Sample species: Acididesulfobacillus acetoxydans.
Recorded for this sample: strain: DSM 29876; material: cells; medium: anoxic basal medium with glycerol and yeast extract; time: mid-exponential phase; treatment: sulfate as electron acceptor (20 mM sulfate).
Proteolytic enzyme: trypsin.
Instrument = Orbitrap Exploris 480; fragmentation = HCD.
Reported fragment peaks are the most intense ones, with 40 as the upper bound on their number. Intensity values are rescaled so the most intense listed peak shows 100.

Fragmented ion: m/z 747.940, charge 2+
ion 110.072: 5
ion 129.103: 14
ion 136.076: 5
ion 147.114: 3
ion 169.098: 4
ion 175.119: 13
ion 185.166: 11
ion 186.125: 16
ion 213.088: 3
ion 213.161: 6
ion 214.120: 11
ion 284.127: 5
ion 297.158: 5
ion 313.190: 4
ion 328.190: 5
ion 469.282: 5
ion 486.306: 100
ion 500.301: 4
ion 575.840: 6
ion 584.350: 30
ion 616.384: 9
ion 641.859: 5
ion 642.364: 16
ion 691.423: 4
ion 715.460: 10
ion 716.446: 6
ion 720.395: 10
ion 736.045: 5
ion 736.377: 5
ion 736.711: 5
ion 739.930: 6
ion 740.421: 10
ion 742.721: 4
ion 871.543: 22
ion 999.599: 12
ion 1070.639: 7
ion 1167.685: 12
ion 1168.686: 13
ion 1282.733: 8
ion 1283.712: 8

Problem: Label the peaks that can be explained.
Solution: 175.12 y1 +R, 616.38 y5, 715.46 y6 +V, 871.54 y8 +GV, 999.60 y9 +Q, 500.30 y9²⁺, 1070.64 y10 +A, 1167.69 y11 +P, 584.35 y11²⁺, 1282.73 y12 +D, 641.86 y12²⁺, 213.16 b2 +LV, 328.19 b3 +D, 575.84 y11-NH3²⁺, 185.17 a2, 284.13 internal DPA, 297.16 internal PAQ, 1168.69 y11 M+1

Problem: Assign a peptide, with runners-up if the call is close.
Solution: LVDPAQGVVAELKR
ID confidence: 99%
Other candidates: none

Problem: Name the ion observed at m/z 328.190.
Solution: At m/z 328.190: b3, corresponding to the first 3 residues (LVD), charge 1+.